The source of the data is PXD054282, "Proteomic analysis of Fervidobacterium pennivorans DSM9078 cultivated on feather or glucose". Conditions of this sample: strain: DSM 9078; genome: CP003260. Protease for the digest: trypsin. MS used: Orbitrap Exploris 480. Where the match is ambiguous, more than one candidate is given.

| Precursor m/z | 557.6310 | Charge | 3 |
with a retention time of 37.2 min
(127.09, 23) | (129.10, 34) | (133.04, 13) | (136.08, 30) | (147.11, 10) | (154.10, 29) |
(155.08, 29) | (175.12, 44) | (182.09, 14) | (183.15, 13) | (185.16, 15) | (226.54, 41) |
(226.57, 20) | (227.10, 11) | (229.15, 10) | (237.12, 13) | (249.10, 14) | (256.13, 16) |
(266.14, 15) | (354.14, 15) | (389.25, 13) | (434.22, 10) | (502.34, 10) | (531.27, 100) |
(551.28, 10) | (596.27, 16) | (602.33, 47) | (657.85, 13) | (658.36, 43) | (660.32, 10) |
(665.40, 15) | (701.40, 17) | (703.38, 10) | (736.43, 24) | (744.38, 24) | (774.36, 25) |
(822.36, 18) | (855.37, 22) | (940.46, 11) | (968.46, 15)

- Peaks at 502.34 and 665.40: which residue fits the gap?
  With a residue mass of 163.06, tyrosine (Y) matches the gap of 163.06.

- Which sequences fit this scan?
  IHESEPELAYLGGKK 99%

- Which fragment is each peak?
  147.11 y1 +K, 389.25 y4 +GGK, 502.34 y5 +L, 665.40 y6 +Y, 736.43 y7 +A, 596.27 b5, 822.36 b7 +PE, 129.10 y1-H2O, 136.08 immonium Y

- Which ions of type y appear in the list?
  y1, y4, y5, y6 and y7.

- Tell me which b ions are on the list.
  b5 and b7.